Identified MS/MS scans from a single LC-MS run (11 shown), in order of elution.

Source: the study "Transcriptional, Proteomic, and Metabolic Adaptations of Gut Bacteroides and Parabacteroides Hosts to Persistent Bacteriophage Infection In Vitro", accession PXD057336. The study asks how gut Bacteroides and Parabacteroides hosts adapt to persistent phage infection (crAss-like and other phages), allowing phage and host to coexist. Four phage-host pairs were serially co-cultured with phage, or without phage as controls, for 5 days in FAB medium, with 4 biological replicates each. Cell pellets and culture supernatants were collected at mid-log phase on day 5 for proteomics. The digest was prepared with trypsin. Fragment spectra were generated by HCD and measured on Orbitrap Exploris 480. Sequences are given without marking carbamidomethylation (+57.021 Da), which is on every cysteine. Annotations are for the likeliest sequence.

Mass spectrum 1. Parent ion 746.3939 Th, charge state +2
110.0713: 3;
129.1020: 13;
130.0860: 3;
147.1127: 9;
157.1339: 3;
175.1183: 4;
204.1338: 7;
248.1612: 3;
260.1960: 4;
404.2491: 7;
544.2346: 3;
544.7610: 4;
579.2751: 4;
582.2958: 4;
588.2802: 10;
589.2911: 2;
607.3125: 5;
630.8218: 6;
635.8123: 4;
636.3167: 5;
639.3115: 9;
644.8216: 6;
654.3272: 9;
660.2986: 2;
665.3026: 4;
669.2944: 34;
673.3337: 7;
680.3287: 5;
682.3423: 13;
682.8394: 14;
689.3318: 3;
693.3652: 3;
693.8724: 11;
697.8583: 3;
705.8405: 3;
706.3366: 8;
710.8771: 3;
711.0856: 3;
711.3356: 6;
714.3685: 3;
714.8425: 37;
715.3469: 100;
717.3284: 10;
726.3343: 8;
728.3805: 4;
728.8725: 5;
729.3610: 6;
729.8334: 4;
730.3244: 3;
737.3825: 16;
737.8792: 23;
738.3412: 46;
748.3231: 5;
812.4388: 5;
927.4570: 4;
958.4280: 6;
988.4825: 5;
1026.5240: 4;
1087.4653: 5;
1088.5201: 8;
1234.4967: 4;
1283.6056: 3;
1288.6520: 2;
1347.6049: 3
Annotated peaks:
imm(H) 110.07
y1-H2O 129.10
y1-NH3 130.09
y1 147.11
a2 157.13
y2 204.13
y4 404.25
b10(2+) 544.76
b11-H2O(2+) 579.28
y10(2+) 582.30
b11(2+) 588.28
b12-H2O(2+) 635.81
b12-NH3(2+) 636.32
y6-NH3 639.31
b12(2+) 644.82
y12(2+) 654.33
b13(2+) 673.33
b7 680.33
y13(2+) 710.88
parent-H2O(2+) 737.38
parent-NH3(2+) 737.88
y7 812.44
y8 927.46
y9 1026.52
b10 1088.52
b12 1288.65
Candidate sequences:
- ALGSHVDRHDSIGK, probability 90%

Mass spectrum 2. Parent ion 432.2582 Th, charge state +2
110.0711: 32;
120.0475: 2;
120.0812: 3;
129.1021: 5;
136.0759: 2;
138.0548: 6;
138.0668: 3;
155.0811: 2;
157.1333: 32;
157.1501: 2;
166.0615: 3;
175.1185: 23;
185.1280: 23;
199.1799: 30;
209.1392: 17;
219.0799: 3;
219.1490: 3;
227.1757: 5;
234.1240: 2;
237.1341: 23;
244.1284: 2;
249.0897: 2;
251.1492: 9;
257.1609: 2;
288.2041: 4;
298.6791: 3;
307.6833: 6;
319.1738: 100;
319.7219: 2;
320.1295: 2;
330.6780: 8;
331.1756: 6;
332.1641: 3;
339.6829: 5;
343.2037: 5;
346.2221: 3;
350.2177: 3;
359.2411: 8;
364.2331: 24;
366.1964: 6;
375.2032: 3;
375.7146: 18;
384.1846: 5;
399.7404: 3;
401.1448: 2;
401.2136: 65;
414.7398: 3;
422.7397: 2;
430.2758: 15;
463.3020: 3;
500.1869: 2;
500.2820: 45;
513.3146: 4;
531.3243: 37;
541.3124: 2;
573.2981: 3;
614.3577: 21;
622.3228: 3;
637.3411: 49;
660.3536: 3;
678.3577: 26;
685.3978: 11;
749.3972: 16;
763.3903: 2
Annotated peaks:
imm(H) 110.07
y1 175.12
a2 199.18
int(HV-CO) 209.14
b2 227.18
int(HV) 237.13
int(LH) 251.15
y5(2+) 319.17
b3-H2O 346.22
int(LHV) 350.22
b3 364.23
y6(2+) 375.71
y3-NH3 384.18
y3 401.21
b4 463.30
y4 500.28
y5 637.34
Candidate sequences:
- LLHVPER, probability 99%

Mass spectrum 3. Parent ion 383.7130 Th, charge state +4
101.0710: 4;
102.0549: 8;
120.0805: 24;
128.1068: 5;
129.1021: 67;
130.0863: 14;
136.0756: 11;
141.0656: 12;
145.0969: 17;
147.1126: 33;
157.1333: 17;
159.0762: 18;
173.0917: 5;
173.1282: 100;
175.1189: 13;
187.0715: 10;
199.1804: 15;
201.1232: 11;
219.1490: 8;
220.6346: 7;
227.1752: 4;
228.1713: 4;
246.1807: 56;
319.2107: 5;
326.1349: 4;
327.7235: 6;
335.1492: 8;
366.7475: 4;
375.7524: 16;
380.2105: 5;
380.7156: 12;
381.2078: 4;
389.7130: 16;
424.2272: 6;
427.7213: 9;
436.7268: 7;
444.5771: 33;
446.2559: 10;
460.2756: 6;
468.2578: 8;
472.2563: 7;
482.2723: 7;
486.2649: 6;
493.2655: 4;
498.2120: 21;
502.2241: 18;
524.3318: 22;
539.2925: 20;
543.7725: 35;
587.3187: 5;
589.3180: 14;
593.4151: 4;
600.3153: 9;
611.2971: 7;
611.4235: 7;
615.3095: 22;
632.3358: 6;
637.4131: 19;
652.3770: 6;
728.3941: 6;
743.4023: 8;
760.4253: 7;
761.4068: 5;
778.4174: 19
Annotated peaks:
imm(E) 102.05
y1-H2O 129.10
y1-NH3 130.09
y1 147.11
a2 173.13
b2 201.12
y2-H2O 228.17
y2 246.18
y11(3+) 444.58
y4 460.28
y12(3+) 482.27
int(LSRE) 486.26
int(SREE) 502.22
y5 589.32
Candidate sequences:
- SLSREELKEVDVK, probability 99%

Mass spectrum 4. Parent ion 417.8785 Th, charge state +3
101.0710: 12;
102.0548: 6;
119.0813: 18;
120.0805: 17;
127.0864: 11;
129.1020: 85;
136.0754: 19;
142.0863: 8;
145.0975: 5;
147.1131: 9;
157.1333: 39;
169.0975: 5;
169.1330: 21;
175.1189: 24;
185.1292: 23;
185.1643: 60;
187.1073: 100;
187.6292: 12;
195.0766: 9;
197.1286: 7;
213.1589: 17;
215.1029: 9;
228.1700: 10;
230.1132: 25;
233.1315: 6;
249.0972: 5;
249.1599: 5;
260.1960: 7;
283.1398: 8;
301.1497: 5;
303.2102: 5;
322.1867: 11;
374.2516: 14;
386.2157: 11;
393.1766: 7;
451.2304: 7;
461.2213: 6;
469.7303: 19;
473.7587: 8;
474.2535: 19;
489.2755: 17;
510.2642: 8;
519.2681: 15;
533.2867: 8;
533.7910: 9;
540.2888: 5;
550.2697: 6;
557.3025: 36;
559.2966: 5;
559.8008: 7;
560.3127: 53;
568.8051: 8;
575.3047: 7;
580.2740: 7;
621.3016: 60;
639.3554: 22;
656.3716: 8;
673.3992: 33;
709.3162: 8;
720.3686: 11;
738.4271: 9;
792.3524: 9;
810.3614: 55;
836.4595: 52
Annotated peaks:
imm(E) 102.05
imm(F) 120.08
y1 175.12
a2 187.11
b2 215.10
y2 322.19
y3 451.23
y7-NH3(2+) 461.22
y7(2+) 469.73
y8-H2O(2+) 510.26
y8(2+) 519.27
y9-H2O(2+) 559.80
y9(2+) 568.81
y4 580.27
y5 709.32
y6-H2O 792.35
y6 810.36
Candidate sequences:
- DVVKTEEEFR, probability 99%

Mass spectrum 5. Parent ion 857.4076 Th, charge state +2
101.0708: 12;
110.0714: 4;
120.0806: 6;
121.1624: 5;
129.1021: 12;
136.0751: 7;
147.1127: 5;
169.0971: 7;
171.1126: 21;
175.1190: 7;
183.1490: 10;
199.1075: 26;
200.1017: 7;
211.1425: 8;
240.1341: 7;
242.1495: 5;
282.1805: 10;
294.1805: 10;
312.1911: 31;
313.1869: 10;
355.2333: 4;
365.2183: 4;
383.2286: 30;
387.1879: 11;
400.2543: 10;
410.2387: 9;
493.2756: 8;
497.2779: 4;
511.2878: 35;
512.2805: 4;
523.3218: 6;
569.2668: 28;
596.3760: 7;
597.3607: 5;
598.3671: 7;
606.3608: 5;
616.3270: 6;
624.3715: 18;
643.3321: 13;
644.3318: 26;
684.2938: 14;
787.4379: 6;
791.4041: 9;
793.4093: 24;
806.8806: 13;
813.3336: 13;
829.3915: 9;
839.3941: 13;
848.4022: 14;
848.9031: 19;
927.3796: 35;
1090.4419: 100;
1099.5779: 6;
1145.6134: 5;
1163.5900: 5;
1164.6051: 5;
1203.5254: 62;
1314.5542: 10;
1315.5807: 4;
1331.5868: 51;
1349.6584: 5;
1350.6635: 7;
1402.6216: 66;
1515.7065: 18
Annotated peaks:
imm(Q) 101.07
imm(Y) 136.08
a2 171.11
y1 175.12
int(PI-CO) 183.15
b2 199.11
int(AQ) 200.10
int(PI) 211.14
int(QI) 242.15
int(PIA) 282.18
b3-H2O 294.18
b3 312.19
int(IAQ) 313.19
a4 355.23
b4-H2O 365.22
b4 383.23
int(PIAQ) 410.24
b5-H2O 493.28
b5 511.29
int(PIAQI) 523.32
y5 569.27
a6 596.38
b6-H2O 606.36
b6 624.37
y6 684.29
b7 787.44
y14(2+) 806.88
y7 813.33
parent-H2O(2+) 848.40
parent-H2O(2+) M+1 848.90
y8 927.38
y9 1090.44
y10 1203.53
y11-NH3 1314.55
y11 1331.59
y12 1402.62
y13 1515.71
Candidate sequences:
- TPIAQIYNEDGSYSR, probability 99%

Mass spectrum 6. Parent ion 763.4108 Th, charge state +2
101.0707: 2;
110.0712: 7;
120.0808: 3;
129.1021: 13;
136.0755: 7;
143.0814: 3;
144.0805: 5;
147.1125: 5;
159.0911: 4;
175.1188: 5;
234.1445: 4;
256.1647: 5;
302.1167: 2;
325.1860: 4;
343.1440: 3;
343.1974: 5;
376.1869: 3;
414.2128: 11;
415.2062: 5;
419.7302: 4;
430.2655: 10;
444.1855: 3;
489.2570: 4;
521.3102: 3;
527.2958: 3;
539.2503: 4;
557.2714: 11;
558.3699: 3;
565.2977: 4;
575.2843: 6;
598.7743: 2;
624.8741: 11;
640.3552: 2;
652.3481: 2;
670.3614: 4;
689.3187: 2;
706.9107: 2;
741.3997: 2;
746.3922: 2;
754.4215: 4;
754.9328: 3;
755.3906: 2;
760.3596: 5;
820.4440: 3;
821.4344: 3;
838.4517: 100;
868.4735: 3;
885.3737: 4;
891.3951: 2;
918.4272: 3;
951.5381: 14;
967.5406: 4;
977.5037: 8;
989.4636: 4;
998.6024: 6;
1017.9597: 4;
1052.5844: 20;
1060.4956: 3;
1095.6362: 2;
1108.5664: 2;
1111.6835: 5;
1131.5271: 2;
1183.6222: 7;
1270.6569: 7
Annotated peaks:
imm(H) 110.07
b2 143.08
y1 175.12
b3 256.16
b4-H2O 325.19
b4 343.20
y8(2+) 419.73
b6-H2O 557.27
b6 575.28
y6 640.36
b7-H2O 670.36
y7 741.40
y8-H2O 820.44
y8 838.45
y9 951.54
y10 1052.58
y11 1183.62
y12 1270.66
Candidate sequences:
- AALSMTIPTGTGIHR, probability 99%

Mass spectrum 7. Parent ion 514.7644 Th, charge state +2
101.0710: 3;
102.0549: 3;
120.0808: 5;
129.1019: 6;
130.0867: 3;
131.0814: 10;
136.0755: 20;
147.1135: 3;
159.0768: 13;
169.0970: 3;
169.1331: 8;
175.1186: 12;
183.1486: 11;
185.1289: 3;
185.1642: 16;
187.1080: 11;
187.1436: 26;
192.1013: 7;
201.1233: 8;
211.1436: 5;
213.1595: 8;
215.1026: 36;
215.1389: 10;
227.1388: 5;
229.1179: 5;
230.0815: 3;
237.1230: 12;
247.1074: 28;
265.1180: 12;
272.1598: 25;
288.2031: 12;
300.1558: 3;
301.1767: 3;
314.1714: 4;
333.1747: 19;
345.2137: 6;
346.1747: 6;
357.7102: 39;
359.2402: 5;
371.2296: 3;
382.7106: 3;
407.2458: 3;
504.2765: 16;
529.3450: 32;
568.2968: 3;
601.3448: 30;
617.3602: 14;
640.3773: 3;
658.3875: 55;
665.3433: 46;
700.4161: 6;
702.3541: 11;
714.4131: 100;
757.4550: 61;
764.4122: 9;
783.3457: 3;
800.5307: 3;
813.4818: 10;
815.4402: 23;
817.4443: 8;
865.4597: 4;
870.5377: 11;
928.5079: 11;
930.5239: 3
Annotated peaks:
imm(F) 120.08
imm(Y) 136.08
y1 175.12
a2 237.12
b2-H2O 247.11
b2 265.12
y5-CH4SO(2+) 301.18
y5(2+) 333.17
b3-H2O 346.17
y6(2+) 382.71
y4 568.30
y5-CH4SO 601.34
y5 665.34
y6-CH4SO 700.42
y6 764.41
y7 865.46
Candidate sequences:
- YTVPVM(+15.99)FR, probability 99%
Probably mixed in: SAIVEGLALR/2 at m/z 514.81, with b2 159.08, b3 272.16, y2 288.20, y3 359.24, b4 371.23, y5 529.35, y6 658.39, y7 757.46, y8 870.54

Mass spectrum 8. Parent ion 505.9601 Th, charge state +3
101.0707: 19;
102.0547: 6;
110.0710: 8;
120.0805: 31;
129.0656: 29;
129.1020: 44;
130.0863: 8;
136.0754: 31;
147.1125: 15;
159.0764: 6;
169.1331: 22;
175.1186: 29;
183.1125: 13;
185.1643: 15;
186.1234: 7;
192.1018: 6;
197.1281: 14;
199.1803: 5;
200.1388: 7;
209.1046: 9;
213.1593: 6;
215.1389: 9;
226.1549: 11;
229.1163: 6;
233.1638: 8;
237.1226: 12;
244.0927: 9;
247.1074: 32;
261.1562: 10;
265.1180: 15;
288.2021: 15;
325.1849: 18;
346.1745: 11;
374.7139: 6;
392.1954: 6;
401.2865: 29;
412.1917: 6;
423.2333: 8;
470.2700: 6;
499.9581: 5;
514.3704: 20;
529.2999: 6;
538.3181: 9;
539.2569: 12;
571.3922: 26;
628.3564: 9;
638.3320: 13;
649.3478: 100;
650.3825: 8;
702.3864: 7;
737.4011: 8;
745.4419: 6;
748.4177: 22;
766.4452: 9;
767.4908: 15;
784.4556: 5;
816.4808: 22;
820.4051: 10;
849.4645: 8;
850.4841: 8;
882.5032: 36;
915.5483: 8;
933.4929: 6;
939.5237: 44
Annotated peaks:
a1 101.07
imm(F) 120.08
y1-H2O 129.10
y1-NH3 130.09
y1 147.11
a2 200.14
y2 261.16
b6-NH3(2+) 325.18
y3 392.20
b4-H2O 423.23
parent-H2O(3+) 499.96
y9(2+) 538.32
y4 539.26
b11(2+) 628.36
y5 638.33
y6 737.40
y7 850.48
Candidate sequences:
- QVNVPKLVVFMNK, probability 99%

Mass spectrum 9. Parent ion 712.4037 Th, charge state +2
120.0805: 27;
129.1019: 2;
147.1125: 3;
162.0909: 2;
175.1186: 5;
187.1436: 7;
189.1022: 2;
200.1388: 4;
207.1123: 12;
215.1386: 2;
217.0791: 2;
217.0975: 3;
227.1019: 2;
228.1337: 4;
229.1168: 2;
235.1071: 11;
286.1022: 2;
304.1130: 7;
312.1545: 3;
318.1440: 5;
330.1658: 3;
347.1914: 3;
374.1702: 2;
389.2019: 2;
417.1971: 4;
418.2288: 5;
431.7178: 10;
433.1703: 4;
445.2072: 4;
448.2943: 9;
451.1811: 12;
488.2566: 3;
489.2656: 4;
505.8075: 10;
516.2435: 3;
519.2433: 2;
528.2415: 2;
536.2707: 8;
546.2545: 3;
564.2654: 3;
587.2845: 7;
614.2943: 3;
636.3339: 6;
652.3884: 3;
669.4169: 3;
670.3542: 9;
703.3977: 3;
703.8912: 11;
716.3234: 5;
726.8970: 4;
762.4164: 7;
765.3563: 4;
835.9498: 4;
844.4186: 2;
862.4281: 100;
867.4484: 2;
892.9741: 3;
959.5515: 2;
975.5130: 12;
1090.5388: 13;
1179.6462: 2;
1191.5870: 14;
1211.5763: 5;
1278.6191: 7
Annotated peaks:
y1 175.12
a2 200.14
b2 228.13
y7(2+) 448.29
y8(2+) 505.81
y5-NH3 652.39
y5 669.42
parent-H2O(2+) 703.40
parent-NH3(2+) 703.89
y10-NH3 1179.65
Candidate sequences:
- NLADDILPQLRR, probability 90%
Probably mixed in: FSTDLPEFAAAEK/2 at m/z 713.35, with y1 147.11, b2 235.11, y3 347.19, y4 418.23, b4 451.18, y5 489.27, b5 564.27, y6 636.33, y8 862.43, y9 975.51, y10 1090.54, y11 1191.59, y12 1278.62

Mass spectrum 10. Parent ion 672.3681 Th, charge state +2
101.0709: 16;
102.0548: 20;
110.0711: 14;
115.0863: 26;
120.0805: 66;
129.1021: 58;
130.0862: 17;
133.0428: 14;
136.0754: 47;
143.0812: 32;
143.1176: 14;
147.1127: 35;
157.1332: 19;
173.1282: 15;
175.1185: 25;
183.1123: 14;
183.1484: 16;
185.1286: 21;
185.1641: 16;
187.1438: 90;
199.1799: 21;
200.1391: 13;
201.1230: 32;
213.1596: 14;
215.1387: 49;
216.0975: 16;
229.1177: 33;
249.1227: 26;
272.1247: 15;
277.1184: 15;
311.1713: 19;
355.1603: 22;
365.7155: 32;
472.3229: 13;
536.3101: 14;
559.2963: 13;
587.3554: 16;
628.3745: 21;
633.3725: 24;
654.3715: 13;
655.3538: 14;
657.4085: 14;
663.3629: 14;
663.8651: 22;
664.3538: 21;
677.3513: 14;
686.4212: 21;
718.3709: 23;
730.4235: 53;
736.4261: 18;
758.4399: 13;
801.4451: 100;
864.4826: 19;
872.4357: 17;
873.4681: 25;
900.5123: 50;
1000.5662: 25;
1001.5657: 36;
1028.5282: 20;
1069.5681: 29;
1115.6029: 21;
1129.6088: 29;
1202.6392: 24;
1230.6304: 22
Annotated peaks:
y1 175.12
a2 201.12
b2 229.12
y4 472.32
y5 587.36
y6 686.42
y7 801.45
y8 900.51
y9 1001.57
y10 1115.60
y11 1230.63
Candidate sequences:
- IDNTVDVDLLAR, probability 90%

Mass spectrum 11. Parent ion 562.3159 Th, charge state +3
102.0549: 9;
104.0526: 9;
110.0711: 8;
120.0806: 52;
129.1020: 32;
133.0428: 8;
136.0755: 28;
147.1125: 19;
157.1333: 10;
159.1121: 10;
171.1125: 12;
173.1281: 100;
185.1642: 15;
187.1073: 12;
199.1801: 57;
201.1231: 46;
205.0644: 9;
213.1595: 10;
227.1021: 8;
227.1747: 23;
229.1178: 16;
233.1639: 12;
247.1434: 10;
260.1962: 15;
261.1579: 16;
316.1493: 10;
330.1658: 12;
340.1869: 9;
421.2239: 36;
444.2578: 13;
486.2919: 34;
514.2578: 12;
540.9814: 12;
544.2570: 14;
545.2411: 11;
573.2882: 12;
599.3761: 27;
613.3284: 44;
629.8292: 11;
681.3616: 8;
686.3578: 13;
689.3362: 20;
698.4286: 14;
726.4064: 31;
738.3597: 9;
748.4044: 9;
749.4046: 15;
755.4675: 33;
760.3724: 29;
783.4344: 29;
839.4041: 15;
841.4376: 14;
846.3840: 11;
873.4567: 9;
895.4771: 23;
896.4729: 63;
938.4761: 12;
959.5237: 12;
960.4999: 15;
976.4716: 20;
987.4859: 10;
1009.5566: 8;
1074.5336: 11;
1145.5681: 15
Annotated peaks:
imm(E) 102.05
imm(M) 104.05
y1-H2O 129.10
y1 147.11
y2 260.20
int(LPE) 340.19
y4 486.29
b4 514.26
parent-CH4SO(3+) 540.98
y5 599.38
b5 613.33
b6 726.41
y7 755.47
b7 783.43
y9 959.52
b9 987.49
Candidate sequences:
- LRDEVIGM(+15.99)GVLPEIK, probability 99%